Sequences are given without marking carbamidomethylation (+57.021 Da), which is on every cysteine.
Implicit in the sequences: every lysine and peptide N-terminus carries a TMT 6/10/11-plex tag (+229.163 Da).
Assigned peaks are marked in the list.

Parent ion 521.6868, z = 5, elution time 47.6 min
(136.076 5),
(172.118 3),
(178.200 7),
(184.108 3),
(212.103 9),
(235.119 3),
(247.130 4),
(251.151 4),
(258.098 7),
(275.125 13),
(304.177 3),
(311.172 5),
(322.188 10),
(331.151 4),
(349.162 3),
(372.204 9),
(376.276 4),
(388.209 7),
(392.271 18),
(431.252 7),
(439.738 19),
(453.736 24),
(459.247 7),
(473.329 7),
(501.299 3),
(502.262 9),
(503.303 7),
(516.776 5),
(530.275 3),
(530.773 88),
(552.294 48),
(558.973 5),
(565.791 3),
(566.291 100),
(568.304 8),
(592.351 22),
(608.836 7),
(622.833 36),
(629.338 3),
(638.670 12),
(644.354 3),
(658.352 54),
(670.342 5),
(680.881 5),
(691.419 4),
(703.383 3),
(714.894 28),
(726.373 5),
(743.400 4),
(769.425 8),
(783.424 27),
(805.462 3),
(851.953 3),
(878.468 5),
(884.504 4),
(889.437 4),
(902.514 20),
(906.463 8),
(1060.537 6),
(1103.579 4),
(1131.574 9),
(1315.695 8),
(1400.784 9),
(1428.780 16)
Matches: no peptide assigned
Precursor neutral mass: 2603.398 Da

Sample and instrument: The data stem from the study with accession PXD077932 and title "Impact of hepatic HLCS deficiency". organism=Mus musculus. Experimental condition: run type: fraction series; material: liver; genotype: Hlcs floxed; time: 24 h fasted; tmt mix: eGFP-injected control and iCre-injected Hlcs liver knockout; fraction: 18. The enzyme used for digestion was trypsin. Note that the data were acquired on Orbitrap Fusion Lumos with HCD fragmentation.